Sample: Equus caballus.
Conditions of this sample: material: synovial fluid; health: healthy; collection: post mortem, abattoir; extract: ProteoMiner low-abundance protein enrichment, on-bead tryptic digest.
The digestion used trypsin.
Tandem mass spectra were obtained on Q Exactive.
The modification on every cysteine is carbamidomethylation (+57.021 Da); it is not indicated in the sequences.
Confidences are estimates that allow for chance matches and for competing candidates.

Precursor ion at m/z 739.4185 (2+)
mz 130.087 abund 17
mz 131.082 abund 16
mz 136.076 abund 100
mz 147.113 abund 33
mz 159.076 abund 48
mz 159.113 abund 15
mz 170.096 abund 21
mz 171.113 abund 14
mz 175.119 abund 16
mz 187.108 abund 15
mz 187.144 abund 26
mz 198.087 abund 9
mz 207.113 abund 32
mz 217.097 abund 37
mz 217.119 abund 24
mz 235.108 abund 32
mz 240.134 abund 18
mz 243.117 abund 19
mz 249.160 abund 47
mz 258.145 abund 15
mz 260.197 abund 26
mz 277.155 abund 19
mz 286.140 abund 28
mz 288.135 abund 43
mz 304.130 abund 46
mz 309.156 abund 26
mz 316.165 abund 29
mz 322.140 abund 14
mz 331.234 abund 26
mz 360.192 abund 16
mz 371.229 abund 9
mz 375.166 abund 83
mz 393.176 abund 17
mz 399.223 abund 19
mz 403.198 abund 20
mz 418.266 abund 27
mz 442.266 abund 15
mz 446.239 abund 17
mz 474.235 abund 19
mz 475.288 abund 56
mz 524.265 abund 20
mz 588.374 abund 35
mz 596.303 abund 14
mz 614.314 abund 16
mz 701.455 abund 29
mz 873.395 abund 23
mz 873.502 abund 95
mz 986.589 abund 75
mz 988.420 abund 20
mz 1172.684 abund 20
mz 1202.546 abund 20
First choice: ASFSVLGDILGSAIK (firm)
PTMs: none | Elemental formula: C67H112N16O21 | Backbone bonds with an ion: 12 of 14 | Source protein: Alpha-2-macroglobulin (A2M, F6QAD8) | Position in protein: 941-955 | Protein's organism: Equus caballus | Precursor neutral mass: 1476.822 Da | Residues the ladder does not order: A1-S2, G7-D8
Fragment assignments: 130.087 y1-NH3+ | 131.082 a2+ | 147.113 y1+ | 159.076 b2+ | 159.113 int. SV-CO | 171.113 int. LG | 187.108 int. SV | 207.113 int. SF-CO | 217.097 int. SF-H2O | 235.108 int. SF | 240.134 int. LGS-H2O | 258.145 int. LGS | 260.197 y2+ | 286.140 int. LGD | 288.135 b3-H2O+ | 304.130 int. SFS-H2O | 322.140 int. SFS | 331.234 y3+ | 371.229 int. ILGS | 375.166 b4-H2O+ | 393.176 b4+ | 399.223 int. LGDI | 418.266 y4+ | 474.235 b5-H2O+ | 475.288 y5+ | 588.374 y6+ | 701.455 y7+ | 873.502 y9+ | 986.589 y10+ | 1172.684 y12+